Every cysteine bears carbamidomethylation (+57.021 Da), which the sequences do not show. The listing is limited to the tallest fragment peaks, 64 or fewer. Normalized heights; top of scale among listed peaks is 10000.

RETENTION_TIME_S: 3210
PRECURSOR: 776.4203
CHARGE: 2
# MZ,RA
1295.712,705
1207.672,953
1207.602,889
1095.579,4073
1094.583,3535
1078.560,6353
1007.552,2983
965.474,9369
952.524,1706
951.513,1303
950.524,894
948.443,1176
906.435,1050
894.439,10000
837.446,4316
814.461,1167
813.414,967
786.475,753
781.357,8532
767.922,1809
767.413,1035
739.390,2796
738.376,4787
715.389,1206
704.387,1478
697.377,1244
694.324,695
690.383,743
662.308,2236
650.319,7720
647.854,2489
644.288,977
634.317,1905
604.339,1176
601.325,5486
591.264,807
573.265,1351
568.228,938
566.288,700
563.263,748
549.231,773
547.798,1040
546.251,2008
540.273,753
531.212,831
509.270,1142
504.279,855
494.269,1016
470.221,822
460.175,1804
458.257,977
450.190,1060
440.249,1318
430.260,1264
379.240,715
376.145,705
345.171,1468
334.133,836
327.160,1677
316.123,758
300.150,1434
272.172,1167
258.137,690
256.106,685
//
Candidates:
- SGLSLSGIVHPELSR	50%
- SGLSLSGLVHPELSR	50%
Peak assignments, assuming the first:
| m/z | ion |
|---|---|
| 601.325 | y5 |
| 738.376 | y6 |
| 837.446 | y7 |
| 1095.579 | y10 M+1 |
| 1094.583 | y10 |
| 1007.552 | y9 |
| 647.854 | y12++ |
| 767.922 | p-NH3++ |
| 327.160 | b4-H2O |
| 704.387 | y13++ |
| 345.171 | b4 |
| 440.249 | b5-H2O |
| 951.513 | b10 |
| 430.260 | a5 |
| 697.377 | b8-H2O |
| 715.389 | b8 |
| 604.339 | y11++ |
| 814.461 | b9 |
| 547.798 | y10++ |
| 767.413 | p-H2O++ |
| 458.257 | b5 |
| 1207.672 | y11 |
| 950.524 | y8 |
| 504.279 | y4 |
| 258.137 | b3 |

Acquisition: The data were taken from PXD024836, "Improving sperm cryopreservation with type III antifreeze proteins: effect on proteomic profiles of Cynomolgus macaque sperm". Sample details: organism: Macaca fascicularis; material: sperm. Protein cleavage by trypsin. Spectra were acquired on timsTOF Pro.